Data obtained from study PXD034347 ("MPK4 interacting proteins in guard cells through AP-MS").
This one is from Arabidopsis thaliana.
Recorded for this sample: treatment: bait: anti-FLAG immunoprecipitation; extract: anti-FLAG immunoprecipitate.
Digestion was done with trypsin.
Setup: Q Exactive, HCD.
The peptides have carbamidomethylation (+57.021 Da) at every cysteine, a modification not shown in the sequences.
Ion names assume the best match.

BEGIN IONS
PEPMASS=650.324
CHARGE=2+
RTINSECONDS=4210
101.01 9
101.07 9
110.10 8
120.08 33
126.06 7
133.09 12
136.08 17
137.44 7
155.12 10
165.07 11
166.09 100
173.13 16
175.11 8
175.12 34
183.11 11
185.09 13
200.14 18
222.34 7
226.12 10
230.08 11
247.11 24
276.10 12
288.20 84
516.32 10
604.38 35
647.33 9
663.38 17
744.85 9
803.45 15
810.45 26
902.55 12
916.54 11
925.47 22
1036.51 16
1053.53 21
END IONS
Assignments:
ion	m/z
y(1)	175.12
y(2)	288.20
y(5)	663.38
y(6)	810.45
y(7)	925.47
y(8)	1053.53
b(2)	247.11
y(8)-NH3	1036.51
b(2)-CH4SO	183.11
internal M(ox)Q	276.10
imm. Q	101.07
imm. F	120.08
Likeliest peptide: VM(ox)QDFFIDLR
ID confidence: 99%
Intensity explained: 46%
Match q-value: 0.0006
Species: Bos taurus
Measured neutral mass: 1298.633 Da
Specificity: one end was not made by the enzyme
Stretches of unproven order: V1-M2, F6-D8